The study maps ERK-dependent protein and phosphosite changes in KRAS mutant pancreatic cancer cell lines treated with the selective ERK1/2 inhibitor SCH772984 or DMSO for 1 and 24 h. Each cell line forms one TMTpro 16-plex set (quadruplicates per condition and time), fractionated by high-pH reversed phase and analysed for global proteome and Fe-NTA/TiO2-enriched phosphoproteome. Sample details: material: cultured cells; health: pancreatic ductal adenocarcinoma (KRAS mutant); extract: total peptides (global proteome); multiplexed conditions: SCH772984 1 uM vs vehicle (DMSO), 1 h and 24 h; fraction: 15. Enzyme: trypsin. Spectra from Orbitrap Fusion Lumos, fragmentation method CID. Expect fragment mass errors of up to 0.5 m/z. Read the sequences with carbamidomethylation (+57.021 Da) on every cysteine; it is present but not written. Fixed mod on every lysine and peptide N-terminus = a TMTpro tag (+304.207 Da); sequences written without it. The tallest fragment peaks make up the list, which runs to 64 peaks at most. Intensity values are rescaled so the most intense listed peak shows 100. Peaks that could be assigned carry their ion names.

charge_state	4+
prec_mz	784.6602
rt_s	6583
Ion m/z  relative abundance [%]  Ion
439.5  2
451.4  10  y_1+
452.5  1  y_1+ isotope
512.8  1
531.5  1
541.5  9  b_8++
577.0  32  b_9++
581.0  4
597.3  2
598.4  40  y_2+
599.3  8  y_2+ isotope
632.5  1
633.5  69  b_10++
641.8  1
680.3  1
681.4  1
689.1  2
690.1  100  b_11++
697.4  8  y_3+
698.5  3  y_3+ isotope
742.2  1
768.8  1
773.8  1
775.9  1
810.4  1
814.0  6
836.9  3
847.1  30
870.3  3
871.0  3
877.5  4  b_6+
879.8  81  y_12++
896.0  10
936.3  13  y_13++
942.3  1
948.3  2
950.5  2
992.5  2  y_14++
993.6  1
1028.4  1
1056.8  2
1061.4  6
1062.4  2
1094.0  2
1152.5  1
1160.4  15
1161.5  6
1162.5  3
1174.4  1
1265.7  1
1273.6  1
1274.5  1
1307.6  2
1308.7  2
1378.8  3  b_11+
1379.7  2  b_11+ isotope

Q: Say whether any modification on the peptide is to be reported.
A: No, there is none to report.

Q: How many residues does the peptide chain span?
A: 23 residues.

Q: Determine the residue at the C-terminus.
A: Lysine [K].

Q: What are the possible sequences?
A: VADGMVFGALLPCEECSGQLVFK
Reliability: firm

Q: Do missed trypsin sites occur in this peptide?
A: No missed cleavages.

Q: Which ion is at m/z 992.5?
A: Peak at m/z 992.5, assigned y_14++: the last 14 residues (LLPCEECSGQLVFK), charge 2+.

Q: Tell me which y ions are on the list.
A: y1, y2, y3, y12, y13 and y14.